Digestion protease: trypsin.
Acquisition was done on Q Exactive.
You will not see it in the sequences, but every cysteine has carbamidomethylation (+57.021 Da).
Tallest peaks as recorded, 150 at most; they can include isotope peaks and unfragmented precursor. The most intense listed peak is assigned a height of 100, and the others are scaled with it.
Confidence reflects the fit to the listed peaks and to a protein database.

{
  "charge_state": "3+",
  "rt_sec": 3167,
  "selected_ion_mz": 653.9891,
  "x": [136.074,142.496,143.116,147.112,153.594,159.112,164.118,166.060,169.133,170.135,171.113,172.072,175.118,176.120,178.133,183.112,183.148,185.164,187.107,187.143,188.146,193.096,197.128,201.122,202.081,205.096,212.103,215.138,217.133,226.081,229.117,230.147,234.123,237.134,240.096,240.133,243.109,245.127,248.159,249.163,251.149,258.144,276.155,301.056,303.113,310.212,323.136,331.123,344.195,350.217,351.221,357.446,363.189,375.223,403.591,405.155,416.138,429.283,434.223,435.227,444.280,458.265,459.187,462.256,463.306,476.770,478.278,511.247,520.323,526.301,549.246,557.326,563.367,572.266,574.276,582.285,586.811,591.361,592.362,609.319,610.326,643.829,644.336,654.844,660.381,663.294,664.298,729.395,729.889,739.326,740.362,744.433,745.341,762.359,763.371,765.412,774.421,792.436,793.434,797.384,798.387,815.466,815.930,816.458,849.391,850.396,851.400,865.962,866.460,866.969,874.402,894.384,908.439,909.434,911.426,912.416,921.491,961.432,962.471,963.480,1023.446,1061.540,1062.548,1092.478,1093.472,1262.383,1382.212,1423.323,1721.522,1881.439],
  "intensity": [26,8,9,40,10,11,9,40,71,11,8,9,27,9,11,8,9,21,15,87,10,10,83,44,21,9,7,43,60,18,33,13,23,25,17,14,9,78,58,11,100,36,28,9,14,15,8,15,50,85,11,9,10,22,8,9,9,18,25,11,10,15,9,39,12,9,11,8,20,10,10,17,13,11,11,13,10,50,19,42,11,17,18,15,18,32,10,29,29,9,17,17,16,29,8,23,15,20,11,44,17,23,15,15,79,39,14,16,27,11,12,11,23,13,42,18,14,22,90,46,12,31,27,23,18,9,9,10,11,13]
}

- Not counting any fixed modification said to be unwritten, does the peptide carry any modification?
  Nope.

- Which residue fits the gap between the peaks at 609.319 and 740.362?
  Peak-to-peak difference 131.043; matches methionine (M), residue mass 131.040.

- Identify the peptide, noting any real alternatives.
  IHVIGASNEQNGMFSVEK, probability 99%

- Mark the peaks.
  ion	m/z
y1	147.112
b2	251.149
y2-H2O	258.144
y2	276.155
int NGM	303.113
int SNE	331.123
b3	350.217
b3 13C	351.221
y3	375.223
y4	462.256
b4	463.306
y9-H2O++	511.247
b5	520.323
a6	563.367
b11++	582.285
b6	591.361
b6 13C	592.362
y5	609.319
y5 13C	610.326
b7-H2O	660.381
y6	740.362
b8-H2O	774.421
b8	792.436
b8 13C	793.434
y7	797.384
y7 13C	798.387
y8	911.426
Looks chimeric with: FPVISVNDADTK, charge 2, m/z 653.34; its peaks: b2 245.127, y2 248.159, b3 344.195, y3 363.189, y4 434.223, y5 549.246, y6 663.294, y7 762.359, y8 849.391, y9 962.471, y10 1061.540